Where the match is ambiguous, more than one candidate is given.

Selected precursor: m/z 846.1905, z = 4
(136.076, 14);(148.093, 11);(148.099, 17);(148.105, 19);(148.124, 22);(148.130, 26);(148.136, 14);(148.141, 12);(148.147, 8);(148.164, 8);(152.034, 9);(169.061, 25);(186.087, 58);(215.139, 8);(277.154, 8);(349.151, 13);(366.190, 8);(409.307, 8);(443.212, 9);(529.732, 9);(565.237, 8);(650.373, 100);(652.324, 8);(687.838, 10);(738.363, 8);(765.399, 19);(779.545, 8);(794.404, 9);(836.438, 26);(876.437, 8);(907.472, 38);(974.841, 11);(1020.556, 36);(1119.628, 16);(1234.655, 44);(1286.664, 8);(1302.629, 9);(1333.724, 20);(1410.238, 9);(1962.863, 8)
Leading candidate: GQYLTPSEHNPVGLLEEALVDVIAADPIHQR
Reliability: 90%
PTMs: none
Precursor mass error: -1.1 ppm
Share of listed intensity explained: 65%
Bonds covered: 11 of 30
Protein's organism: Escherichia coli
Measured neutral mass: 3380.733 Da
Matched peaks: 136.076 [imm(Y)] | 169.061 [b2-NH3] | 186.087 [b2] | 215.139 [int(LT)] | 277.154 [int(YL)] | 349.151 [b3] | 443.212 [int(LEEA)] | 565.237 [int(PSEHN)] | 650.373 [y5] | 738.363 [b14-H2O++] | 765.399 [y6] | 836.438 [y7] | 907.472 [y8] | 1020.556 [y9] | 1119.628 [y10] | 1234.655 [y11] | 1333.724 [y12] | 1410.238 [y26++]

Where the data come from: The sample comes from Escherichia coli. Experimental condition: run type: fraction series; strain: K12; material: cells; treatment: photo-leucine labelling and in-cell UV crosslinking; dose: 0.75 mM photo-leucine; time: 22 h growth; medium: M9 minimal medium with 0.2% glucose; extract: membrane fraction, crosslinked peptides enriched by SCX and SEC; fraction: SCX20_SEC6. The peptides come from proteins digested with trypsin. These spectra were measured on Orbitrap Fusion Lumos.